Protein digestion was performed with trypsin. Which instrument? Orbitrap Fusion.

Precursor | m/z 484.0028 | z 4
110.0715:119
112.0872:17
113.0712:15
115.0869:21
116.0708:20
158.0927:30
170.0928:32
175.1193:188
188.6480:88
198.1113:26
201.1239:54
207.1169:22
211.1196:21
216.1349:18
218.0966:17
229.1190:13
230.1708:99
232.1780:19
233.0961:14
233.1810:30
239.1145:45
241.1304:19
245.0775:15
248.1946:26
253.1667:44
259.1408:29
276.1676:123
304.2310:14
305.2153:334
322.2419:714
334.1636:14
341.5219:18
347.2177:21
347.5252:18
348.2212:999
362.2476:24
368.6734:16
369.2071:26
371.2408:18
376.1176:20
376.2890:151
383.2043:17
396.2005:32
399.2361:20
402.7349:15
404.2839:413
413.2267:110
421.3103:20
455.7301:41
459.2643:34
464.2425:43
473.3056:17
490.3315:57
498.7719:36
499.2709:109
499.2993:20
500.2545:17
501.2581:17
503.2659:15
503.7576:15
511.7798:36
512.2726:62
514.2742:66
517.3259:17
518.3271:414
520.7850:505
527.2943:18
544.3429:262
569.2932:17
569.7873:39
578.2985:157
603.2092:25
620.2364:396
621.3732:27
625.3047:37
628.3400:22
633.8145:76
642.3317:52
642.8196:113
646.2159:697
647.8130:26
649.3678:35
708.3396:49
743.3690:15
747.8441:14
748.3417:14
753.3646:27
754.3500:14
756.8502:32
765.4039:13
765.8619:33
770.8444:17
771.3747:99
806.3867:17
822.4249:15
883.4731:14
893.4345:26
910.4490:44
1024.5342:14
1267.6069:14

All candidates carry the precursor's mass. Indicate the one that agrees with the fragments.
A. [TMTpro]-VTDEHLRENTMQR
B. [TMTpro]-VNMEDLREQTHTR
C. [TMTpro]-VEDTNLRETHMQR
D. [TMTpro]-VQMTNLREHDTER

B ([TMTpro]-VNMEDLREQTHTR). Matched b and y ions per candidate: 2 for A, 17 for B, 2 for C and 2 for D.

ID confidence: firm
Peaks accounted for: 520.7850 y8(2+), 518.3271 b2, 404.2839 b1, 305.2153 intact tag, 175.1193 y1, 578.2985 y9(2+), 376.2890 a1, 276.1676 y2, 110.0715 immonium H, 642.8196 y10(2+), 413.2267 y3, 771.3747 y6, 633.8145 y10-H2O(2+), 514.2742 y4, 512.2726 y8-NH3(2+), 490.3315 a2, 201.1239 int. DL-CO, 642.3317 y5, 708.3396 y11(2+), 239.1145 int. TH, 910.4490 y7-NH3, 464.2425 y7(2+), 455.7301 y7-NH3(2+), 569.7873 y9-NH3(2+), 625.3047 y5-NH3, 511.7798 y8-H2O(2+), 649.3678 b3, 756.8502 y12-NH3(2+), 396.2005 y3-NH3, 158.0927 y1-NH3, 259.1408 y2-NH3, 621.3732 a3, 753.3646 y6-H2O, 893.4345 b5, 198.1113 y3-H2O(2+), 207.1169 y3(2+), 211.1196 int. TH-CO, 376.1176 int. MED, 399.2361 int. LRE, 347.5252 y8(3+), 527.2943 int. LREQ, 112.0872 immonium R-NH3, 569.2932 y9-H2O(2+), 245.0775 int. ED, 1267.6069 y10-NH3, 754.3500 y6-NH3, 229.1190 int. DL